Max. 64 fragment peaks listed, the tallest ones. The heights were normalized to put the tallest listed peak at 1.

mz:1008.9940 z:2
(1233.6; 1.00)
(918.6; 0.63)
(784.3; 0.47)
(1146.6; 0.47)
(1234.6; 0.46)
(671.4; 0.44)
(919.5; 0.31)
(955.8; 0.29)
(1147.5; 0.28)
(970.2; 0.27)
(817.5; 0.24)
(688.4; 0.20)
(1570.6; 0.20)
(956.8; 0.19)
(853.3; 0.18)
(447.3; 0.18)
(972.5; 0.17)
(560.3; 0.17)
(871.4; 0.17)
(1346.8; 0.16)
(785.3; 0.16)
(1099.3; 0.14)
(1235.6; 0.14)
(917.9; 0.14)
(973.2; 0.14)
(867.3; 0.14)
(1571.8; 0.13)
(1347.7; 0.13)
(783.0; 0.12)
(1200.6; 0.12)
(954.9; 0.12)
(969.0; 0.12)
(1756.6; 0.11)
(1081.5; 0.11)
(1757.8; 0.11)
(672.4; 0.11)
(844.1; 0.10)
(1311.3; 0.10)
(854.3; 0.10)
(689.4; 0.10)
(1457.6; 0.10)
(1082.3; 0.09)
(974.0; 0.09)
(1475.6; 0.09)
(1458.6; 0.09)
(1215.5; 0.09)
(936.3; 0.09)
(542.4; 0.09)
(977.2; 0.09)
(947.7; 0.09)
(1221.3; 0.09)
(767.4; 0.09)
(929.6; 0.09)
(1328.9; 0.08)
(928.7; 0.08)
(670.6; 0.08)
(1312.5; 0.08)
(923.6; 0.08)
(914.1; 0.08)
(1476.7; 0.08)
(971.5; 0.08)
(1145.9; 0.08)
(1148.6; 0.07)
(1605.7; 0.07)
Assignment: [Carbamidomethyl]-NLQEEISDLTEQLGEGGK [very likely, 90%]
Modified residues: carbamidomethylation on the N-terminus; Chemical formula: C83H137N23O35; Error: +4.3 ppm; Share of listed intensity explained: 65%; Bonds covered: 11 of 17; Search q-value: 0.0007; Protein's organism: Mus musculus; Measured neutral mass: 2015.973 Da; Residues whose order the peaks leave open: Q3-E4, D8-L9, G14-K18
Peak identities: y5+ (447.3), b4+ or y6-H2O+ (542.4), y6+ (560.3), b5+ (671.4), b5+ 13C (672.4), y7+ (688.4), y7+ 13C (689.4), b6-NH3+ (767.4), b6+ (784.3), b6+ 13C (785.3), y8+ (817.5), b7-H2O+ (853.3), y16++ (867.3), b7+ (871.4), y9+ (918.6), y9+ 13C (919.5), y17++ (923.6), b9-H2O+ (1081.5), y11+ (1146.6), y11+ 13C (1147.5), b10+ (1200.6), y12+ (1233.6), y12+ 13C (1234.6), y13+ (1346.8), y13+ 13C (1347.7), b12+ (1457.6), b12+ 13C (1458.6), y14+ (1475.6), y14+ 13C (1476.7), b13+ (1570.6), b13+ 13C (1571.8)

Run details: Source organism: Mus musculus. Sample conditions: material: heart ventricle lysate; treatment: anti-RyR2 antibody. Proteins were digested with trypsin. Recorded with CID fragmentation (instrument: LTQ Orbitrap Discovery). The fragment scans are low resolution (about ±0.5 m/z).